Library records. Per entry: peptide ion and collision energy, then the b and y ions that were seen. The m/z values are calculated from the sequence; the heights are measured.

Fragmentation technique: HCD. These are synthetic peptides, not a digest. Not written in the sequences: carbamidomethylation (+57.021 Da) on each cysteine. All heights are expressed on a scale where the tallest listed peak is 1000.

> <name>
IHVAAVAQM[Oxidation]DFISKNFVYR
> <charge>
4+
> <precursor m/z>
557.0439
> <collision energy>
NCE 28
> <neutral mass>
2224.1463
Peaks
175.119=89 = y1
251.150=258 = b2
296.184=49 = b6 2+
331.703=131 = b7 2+
338.182=164 = y2
350.219=163 = b3
395.732=24 = b8 2+
413.732=66 = y6 2+
421.256=145 = b4
437.251=223 = y3
457.248=179 = y7 2+
469.250=30 = b9 2+
479.239=15 = y11 3+
492.293=1000 = b5
513.790=176 = y8 2+
521.926=79 = y12 3+
545.605=81 = y13 3+
578.628=61 = y14 3+
584.319=170 = y4
587.324=231 = y9 2+
591.361=969 = b6
644.838=545 = y10 2+
662.398=304 = b7
698.362=315 = y5
700.356=23 = b13 2+
718.356=781 = y11 2+
782.385=228 = y12 2+
790.457=113 = b8
817.903=276 = y13 2+
826.457=72 = y6
867.438=20 = y14 2+
913.489=341 = y7
1026.573=75 = y8

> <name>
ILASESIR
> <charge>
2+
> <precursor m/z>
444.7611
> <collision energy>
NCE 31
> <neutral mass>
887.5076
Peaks
175.119=62 = y1
227.175=164 = b2
288.203=5 = y2
298.213=13 = b3
375.235=69 = y3
504.278=45 = y4
591.310=206 = y5
662.347=1000 = y6
775.431=283 = y7

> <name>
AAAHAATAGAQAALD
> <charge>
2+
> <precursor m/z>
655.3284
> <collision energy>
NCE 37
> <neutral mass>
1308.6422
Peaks
143.081=170 = b2
247.129=420 = y2
351.178=306 = b4
361.683=467 = b9 2+
397.201=642 = b10 2+
422.215=312 = b5
461.230=827 = b11 2+
493.252=209 = b6
496.749=339 = b12 2+
594.299=395 = b7
665.337=497 = b8
722.358=1000 = b9
793.395=880 = b10
921.454=412 = b11

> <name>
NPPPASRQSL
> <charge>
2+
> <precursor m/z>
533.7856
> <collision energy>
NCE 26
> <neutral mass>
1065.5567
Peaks
132.102=7 = y1
212.103=151 = b2
219.134=12 = y2
309.156=70 = b3
379.711=58 = y7 2+
428.238=1000 = y8 2+
468.238=8 = b9 2+
476.764=435 = y9 2+
503.294=10 = y4
590.326=15 = y5
661.363=13 = y6
758.416=223 = y7
855.468=667 = y8

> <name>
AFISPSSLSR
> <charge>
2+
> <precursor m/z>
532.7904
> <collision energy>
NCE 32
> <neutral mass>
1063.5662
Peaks
175.119=21 = y1
219.113=248 = b2
262.151=6 = y2
323.680=108 = y6 2+
332.197=103 = b3
367.196=8 = y7 2+
375.235=7 = y3
419.229=107 = b4
423.738=4 = y8 2+
462.267=22 = y4
497.272=1 = y9 2+
549.299=24 = y5
646.352=1000 = y6
733.384=194 = y7
846.468=78 = y8
993.536=1 = y9